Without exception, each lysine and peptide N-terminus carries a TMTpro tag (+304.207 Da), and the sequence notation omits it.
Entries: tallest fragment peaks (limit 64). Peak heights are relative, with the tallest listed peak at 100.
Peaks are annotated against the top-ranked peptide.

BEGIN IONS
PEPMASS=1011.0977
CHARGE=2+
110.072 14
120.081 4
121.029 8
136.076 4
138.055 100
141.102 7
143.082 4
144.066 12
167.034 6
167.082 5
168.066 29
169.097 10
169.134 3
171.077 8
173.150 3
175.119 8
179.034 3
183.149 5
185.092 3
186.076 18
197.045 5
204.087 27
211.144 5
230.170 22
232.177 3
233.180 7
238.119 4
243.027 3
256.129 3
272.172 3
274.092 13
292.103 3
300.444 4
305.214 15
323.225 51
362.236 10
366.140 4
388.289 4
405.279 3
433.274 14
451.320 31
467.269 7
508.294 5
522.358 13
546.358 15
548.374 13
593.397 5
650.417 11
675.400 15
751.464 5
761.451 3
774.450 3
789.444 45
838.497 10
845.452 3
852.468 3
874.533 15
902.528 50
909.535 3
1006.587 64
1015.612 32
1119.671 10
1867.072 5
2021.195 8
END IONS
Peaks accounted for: 141.102 -> PA-28 internal; 143.082 -> AA internal; 169.097 -> PA internal; 183.149 -> IP-28 internal; 211.144 -> IP internal; 238.119 -> PAS-18 internal; 256.129 -> PAS internal; 305.214 -> tag ion; 362.236 -> b1; 405.279 -> a2; 433.274 -> b2; 451.320 -> y1; 522.358 -> y2; 546.358 -> b3; 593.397 -> y3; 650.417 -> y4; 675.400 -> b4; 751.464 -> y5; 761.451 -> a5; 789.444 -> b5; 838.497 -> y6; 874.533 -> a6; 902.528 -> b6; 909.535 -> y7; 1006.587 -> y8; 1015.612 -> b7; 1119.671 -> y9; 2021.195 -> precursor
Proposed sequence: GALQ[Deamidated]NIIPASTGAAK
Posterior probability: 98%
Modified residues: deamidation on Q4 | Molecular formula: C77[13C]14H155N19[15N]4O27 | Theoretical neutral mass: 2020.1814 Da | Precursor mass error: -0.3 ppm | Bond coverage: 14 of 14 | From protein: Glyceraldehyde-3-phosphate dehydrogenase (GAPDH, P04406) | Taxon: Homo sapiens

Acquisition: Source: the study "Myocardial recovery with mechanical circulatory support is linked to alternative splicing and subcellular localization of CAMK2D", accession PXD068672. This sample is of Homo sapiens origin. Sample details: material: left ventricular myocardium. Proteins were digested with trypsin. Data were collected on Q Exactive HF-X. The peak lists were processed by MaxQuant, which moves fragments of known charge to their 1+ m/z.